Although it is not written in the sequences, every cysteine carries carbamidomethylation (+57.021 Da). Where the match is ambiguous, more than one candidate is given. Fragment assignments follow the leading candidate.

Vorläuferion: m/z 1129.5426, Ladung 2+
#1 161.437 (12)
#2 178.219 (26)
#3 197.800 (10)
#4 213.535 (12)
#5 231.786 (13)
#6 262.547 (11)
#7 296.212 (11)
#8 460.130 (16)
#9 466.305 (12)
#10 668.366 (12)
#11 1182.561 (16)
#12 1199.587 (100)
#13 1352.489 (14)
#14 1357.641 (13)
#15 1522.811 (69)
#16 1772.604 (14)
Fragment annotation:
mz,ion
1199.587,y10
1522.811,y13 +PLI
460.130,b4
1182.561,y10-NH3
Interpretation: DNDDYLPLIPANNWNNTLR
Confidence in the match: low, 60%
Measured neutral mass: 2257.071 Da

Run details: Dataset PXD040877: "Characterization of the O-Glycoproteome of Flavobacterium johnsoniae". The sample is from Flavobacterium johnsoniae UW101. Enzyme: trypsin. Spectra were acquired on Orbitrap Fusion Lumos.